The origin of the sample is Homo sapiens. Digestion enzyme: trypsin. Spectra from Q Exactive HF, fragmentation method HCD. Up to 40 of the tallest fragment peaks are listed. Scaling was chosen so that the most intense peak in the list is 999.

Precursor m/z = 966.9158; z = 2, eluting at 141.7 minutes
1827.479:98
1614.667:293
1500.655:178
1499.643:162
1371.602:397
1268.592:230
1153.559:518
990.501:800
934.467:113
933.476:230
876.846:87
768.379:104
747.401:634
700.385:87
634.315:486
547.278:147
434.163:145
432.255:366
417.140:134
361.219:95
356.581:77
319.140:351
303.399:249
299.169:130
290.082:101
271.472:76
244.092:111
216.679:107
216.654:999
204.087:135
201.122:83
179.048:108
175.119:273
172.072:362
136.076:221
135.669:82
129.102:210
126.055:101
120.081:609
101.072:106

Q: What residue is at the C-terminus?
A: It is arginine (R).

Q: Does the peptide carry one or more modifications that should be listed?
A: No reportable modification.

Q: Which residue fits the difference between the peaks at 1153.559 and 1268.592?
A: gap=115.033; residue=aspartate (D); residue mass=115.027

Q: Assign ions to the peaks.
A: {"y1": 175.12, "y3": 361.22, "y4": 432.26, "y5": 547.28, "y6": 634.32, "y7": 747.40, "y8": 933.48, "y9": 990.50, "y10": 1153.56, "y11": 1268.59, "y12": 1371.60, "y13": 1499.64, "y14": 1614.67, "b2": 172.07, "b3": 319.14, "b4": 434.16, "b4-17": 417.14, "int. LS": 201.12, "int. DQ": 244.09, "imm. Q": 101.07, "imm. F": 120.08, "imm. Y": 136.08, "y13 M+1": 1500.66}

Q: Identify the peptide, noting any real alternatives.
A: NGFDQCDYGWLSDASVR (99%)

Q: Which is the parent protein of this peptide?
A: Versican core protein (VCAN, P13611), residues 289 to 305.

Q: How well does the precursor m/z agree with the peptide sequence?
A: Error in ppm: +3.2 (calculated m/z 966.9127).